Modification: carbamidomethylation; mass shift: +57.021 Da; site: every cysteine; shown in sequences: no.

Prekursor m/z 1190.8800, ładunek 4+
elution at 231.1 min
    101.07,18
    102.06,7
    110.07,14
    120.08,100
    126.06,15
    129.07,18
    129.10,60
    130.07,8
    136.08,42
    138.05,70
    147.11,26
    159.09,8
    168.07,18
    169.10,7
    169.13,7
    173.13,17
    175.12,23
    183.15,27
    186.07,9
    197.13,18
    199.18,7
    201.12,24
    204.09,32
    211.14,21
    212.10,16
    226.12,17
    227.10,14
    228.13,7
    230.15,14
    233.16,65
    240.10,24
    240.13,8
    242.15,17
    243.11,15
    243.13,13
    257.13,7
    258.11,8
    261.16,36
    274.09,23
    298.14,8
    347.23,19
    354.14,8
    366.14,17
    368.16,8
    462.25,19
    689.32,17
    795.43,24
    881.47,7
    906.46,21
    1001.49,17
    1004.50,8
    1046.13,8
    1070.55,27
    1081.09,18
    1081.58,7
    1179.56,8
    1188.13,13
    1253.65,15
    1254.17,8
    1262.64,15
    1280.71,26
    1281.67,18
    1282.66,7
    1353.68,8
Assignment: FLEQQNQVLQTKWELLQQMNVGTRPINLEPIFQGYIDSLK via the M+1 peak
Assignment confidence: 35%
Other contenders: FLEQQNQVLQTKWELLQQMN[Deamidated]VGTRPINLEPIFQGYIDSLK (10%); FLEQQNQVLQTKWELLQQMNVGTRPIN[Deamidated]LEPIFQGYIDSLK (10%); something else (45%)
Assignments under the best match:
    101.07,18 [Imm-Q]
    102.06,7 [Imm-E]
    110.07,14 [?]
    120.08,100 [Imm-F]
    126.06,15 [?]
    129.07,18 [?]
    129.10,60 [y1-H2O]
    130.07,8 [?]
    136.08,42 [Imm-Y]
    138.05,70 [?]
    147.11,26 [y1]
    159.09,8 [Imm-W]
    168.07,18 [?]
    169.10,7 [?]
    169.13,7 [?]
    173.13,17 [?]
    175.12,23 [?]
    183.15,27 [?]
    186.07,9 [?]
    197.13,18 [?]
    199.18,7 [?]
    201.12,24 [?]
    204.09,32 [?]
    211.14,21 [?]
    212.10,16 [?]
    226.12,17 [?]
    227.10,14 [?]
    228.13,7 [?]
    230.15,14 [?]
    233.16,65 [a2]
    240.10,24 [?]
    240.13,8 [?]
    242.15,17 [?]
    243.11,15 [?]
    243.13,13 [?]
    257.13,7 [?]
    258.11,8 [?]
    261.16,36 [b2]
    274.09,23 [?]
    298.14,8 [?]
    347.23,19 [y3]
    354.14,8 [?]
    366.14,17 [?]
    368.16,8 [?]
    462.25,19 [y4]
    689.32,17 [?]
    795.43,24 [y7]
    881.47,7 [?]
    906.46,21 [y8-NH3]
    1001.49,17 [?]
    1004.50,8 [?]
    1046.13,8 [?]
    1070.55,27 [y9]
    1081.09,18 [y19++]
    1081.58,7 [?]
    1179.56,8 [?]
    1188.13,13 [?]
    1253.65,15 [?]
    1254.17,8 [?]
    1262.64,15 [?]
    1280.71,26 [?]
    1281.67,18 [?]
    1282.66,7 [?]
    1353.68,8 [?]

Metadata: Taxon: Homo sapiens. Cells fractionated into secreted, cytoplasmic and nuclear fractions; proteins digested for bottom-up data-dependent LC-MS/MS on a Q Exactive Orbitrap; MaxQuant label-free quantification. Proteins were subjected to digestion with trypsin. Method used for fragmentation: HCD.